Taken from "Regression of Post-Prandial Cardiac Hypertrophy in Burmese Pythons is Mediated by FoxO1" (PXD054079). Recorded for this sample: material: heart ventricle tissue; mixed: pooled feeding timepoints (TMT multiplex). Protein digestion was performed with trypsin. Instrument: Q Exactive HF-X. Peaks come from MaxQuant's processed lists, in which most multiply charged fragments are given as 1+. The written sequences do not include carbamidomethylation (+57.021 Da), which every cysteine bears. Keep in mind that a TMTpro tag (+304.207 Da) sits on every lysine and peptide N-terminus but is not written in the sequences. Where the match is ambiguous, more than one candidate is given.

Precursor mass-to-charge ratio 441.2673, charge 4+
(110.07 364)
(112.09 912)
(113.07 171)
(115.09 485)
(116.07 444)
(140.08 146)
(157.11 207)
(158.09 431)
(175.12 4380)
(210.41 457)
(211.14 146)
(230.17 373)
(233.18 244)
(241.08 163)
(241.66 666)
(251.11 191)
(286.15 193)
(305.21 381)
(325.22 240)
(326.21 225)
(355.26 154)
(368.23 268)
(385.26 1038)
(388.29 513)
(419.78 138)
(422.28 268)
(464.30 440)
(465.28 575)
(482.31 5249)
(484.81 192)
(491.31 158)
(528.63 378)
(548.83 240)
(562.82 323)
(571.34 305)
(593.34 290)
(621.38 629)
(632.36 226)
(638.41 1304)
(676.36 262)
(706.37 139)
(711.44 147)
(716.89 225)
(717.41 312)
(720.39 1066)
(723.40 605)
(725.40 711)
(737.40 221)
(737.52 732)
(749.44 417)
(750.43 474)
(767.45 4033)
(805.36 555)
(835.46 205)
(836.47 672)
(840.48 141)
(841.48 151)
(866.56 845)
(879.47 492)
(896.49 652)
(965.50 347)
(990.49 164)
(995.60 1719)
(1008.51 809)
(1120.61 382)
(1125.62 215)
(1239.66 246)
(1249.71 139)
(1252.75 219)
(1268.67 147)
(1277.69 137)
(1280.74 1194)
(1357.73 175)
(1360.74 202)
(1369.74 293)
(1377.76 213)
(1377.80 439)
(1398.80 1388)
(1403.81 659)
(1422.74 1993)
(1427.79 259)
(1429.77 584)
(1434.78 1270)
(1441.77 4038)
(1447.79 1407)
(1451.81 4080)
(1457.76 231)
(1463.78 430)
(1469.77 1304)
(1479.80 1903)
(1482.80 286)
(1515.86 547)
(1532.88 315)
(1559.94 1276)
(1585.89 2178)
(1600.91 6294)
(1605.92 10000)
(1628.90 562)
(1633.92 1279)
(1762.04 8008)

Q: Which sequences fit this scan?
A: KEEERPPLR - 99%

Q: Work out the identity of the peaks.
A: 112.09 (imm. R-NH3) | 157.11 (y1-H2O) | 158.09 (y1-NH3) | 175.12 (y1) | 241.66 (y4(2+)) | 305.21 (tag ion) | 368.23 (y3-NH3) | 385.26 (y3) | 464.30 (y4-H2O) | 465.28 (y4-NH3) | 482.31 (y4) | 562.82 (b4(2+)) | 621.38 (y5-NH3) | 632.36 (b5-NH3(2+)) | 638.41 (y5) | 737.52 (b1) | 749.44 (y6-H2O) | 750.43 (y6-NH3) | 767.45 (y6) | 866.56 (b2) | 879.47 (y7-NH3) | 896.49 (y7) | 995.60 (b3) | 1008.51 (y8-NH3) | 1252.75 (a5) | 1280.74 (b5) | 1377.80 (b6) | 1762.04 (parent)

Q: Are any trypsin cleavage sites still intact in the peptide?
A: 1, after K1.

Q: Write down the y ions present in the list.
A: y1, y3, y4, y5, y6 and y7.